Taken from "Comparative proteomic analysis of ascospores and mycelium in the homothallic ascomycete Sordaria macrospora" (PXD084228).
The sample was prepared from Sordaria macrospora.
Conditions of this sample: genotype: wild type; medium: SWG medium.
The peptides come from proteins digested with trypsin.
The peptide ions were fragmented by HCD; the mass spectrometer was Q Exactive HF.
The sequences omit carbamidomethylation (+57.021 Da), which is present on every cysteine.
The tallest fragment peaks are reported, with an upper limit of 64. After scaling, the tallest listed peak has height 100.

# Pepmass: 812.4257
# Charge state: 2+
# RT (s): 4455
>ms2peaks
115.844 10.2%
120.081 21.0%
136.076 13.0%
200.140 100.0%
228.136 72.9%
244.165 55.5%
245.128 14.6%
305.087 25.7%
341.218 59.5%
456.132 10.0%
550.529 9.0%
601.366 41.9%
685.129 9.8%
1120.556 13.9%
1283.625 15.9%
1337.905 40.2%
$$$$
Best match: NLLYEDFQPFLPK
Estimated probability: 0.90
Modified residues: none | Chemical formula: C79H114N16O21 | Calculated mass: 1622.8344 Da | Mass error: +1.5 ppm
Assignments: 120.081 imm F, 136.076 imm Y, 200.140 a2, 228.136 b2, 244.165 y2, 245.128 int. PF, 341.218 b3, 601.366 y5, 1120.556 y9, 1283.625 y10